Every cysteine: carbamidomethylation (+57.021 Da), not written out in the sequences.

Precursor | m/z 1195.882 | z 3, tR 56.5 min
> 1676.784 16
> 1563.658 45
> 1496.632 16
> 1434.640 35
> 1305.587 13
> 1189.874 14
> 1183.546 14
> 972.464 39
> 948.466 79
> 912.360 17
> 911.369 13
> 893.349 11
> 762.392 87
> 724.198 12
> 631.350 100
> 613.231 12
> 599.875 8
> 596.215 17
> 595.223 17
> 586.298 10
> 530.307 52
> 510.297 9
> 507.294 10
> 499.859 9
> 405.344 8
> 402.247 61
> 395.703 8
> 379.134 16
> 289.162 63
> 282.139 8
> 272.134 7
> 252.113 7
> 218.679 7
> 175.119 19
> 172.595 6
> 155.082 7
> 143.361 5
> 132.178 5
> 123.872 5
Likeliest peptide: (+42.01)-HNSFSPNSPQFNVSGPGLLEEDNQWMTQINR (prob. 90%)
Molecular formula: C155H229N45O52S; Explained intensity: 73%; Cleavages seen: 12 of 30; From protein: N-terminal EF-hand calcium-binding protein 1 (NECAB1, Q8N987); Residues: 190-220; Species: Homo sapiens; Measured neutral mass: 3584.624 Da
Explained peaks: int. GP at 155.082, y1 at 175.119, y2-NH3 at 272.134, y2 at 289.162, y3 at 402.247, y4 at 530.307, int. PQFNV at 586.298, y5 at 631.350, y6 at 762.392, y7 at 948.466, y16(2+) at 972.464, parent-H2O(3+) at 1189.874, y10 at 1305.587, y11 at 1434.640, y12 at 1563.658, y13 at 1676.784

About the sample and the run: Sample species: Homo sapiens. Digestion of the proteins employed trypsin. Fragmentation mode: HCD.